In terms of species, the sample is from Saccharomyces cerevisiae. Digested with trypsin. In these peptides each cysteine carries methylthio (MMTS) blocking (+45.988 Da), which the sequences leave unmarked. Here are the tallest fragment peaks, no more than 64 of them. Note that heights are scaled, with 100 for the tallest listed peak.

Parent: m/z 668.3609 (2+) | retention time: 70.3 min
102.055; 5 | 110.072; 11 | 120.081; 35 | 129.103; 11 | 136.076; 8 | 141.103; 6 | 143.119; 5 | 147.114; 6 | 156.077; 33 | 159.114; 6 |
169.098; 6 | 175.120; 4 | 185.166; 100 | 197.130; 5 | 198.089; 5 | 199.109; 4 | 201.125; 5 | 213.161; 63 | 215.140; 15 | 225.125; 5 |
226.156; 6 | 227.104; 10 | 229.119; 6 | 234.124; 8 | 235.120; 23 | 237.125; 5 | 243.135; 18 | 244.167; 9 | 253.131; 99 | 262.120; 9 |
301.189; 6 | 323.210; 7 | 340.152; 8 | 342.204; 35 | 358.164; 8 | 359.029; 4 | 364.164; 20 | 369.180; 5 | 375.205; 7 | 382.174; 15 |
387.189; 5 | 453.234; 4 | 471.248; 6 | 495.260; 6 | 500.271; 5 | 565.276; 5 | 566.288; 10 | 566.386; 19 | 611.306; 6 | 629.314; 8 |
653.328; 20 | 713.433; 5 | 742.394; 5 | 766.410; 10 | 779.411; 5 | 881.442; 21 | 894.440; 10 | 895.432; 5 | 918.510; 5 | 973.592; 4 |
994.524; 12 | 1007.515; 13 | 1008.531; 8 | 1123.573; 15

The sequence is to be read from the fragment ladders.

The 2+ precursor at m/z 668.3609 corresponds to a neutral mass of 1334.707 Da.

We read the y series from the C-terminus, starting from water plus a proton (19.018):
y1 156.077: +137.059 = H
y2 253.131: +97.054 = P
y3 382.174: +129.043 = E
y4 495.260: +113.086 = L/I
y6 653.328: +158.068 = a gap consistent with A + S, or G + T
y7 766.410: +113.082 = L/I
y8 881.442: +115.032 = D
y9 994.524: +113.082 = L/I
y10 1123.573: +129.049 = E
Last y -> MH+ (whole peptide): 212.14 = a gap consistent with L/I + V

b ladder (N-terminus first), start = proton (1.007):
b2 213.161: +212.154 = a gap consistent with L/I + V
b3 342.204: +129.043 = E

Result: [212.154]ELDL[158.068]LEPH, incomplete where a mass is shown. Each L may be isoleucine.

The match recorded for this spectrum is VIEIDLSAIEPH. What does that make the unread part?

Gap 212.154 -> VI (212.152)
Gap 158.068 -> SA (158.069)
Peptide mass: 1334.708 Da (calculated).

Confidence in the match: high
Ion assignments: 102.06: immonium E | 110.07: immonium H | 156.08: y1 | 185.17: a2 | 199.11: int EP-28 | 201.13: int LS | 213.16: b2 | 215.14: int IE-28 | 225.13: int IE-18 | 227.10: int EP | 229.12: int ID | 235.12: y2-18 | 243.14: int IE | 253.13: y2 | 340.15: int EID-18 | 342.20: b3 | 358.16: int EID | 364.16: y3-18 | 382.17: y3 | 387.19: int DLSA | 471.25: int IEID | 495.26: y4 | 653.33: y6 | 766.41: y7 | 881.44: y8 | 994.52: y9 | 1123.57: y10